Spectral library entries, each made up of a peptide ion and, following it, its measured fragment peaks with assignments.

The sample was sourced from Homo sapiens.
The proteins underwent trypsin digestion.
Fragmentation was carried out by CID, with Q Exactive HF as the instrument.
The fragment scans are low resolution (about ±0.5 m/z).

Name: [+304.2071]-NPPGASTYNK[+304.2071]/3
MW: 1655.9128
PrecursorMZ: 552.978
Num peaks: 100
321.21 37
323.25 25
335.46 20
349.22 25
356.25 22
364.62 61
371.27 80
388.31 30
392.33 26
405.63 30
406.37 19
415.30 54
419.27 111 b1
420.21 30 b1 iso1
423.30 22
432.30 20
440.83 32
442.12 20
447.48 99
449.17 40
450.35 36
451.30 161 y1
452.27 35 y1 iso1
456.18 141 b7-H2O++
456.89 61
458.91 31
465.42 62
466.34 38
473.42 32
479.48 21
486.43 26
488.13 19
488.95 27
494.23 24
499.44 27
500.47 31
502.69 33
505.46 28
507.28 20
508.37 23
509.42 29
511.74 31
515.75 25
516.93 24
517.96 999
519.52 26
520.85 110
522.15 51
523.11 18
524.00 24
525.11 25
526.62 61
528.87 47
531.09 56
532.30 58
533.11 19
534.48 25
535.31 161
536.31 139
537.13 38
537.98 692 b8-H2O++
539.06 44
541.15 659
544.09 318
546.87 98 b8++
564.33 34
565.36 462 y2
566.34 89 y2 iso1
595.08 25
603.60 18
604.26 29
610.23 23
611.10 35
619.77 39
633.26 19
647.32 25
670.36 20 b4
685.16 22
711.41 36
728.40 102 y3
729.36 35 y3 iso1
741.43 86 b5
742.47 32 b5 iso1
749.61 28
750.59 28
788.35 24
828.48 33 b6
829.37 26
839.57 246
862.56 28
911.56 32
929.50 58 b7
930.53 31 b7 iso1
944.50 59
945.51 35
946.46 25
947.47 48
948.50 42
949.53 45
950.50 24
Assignment confidence: confident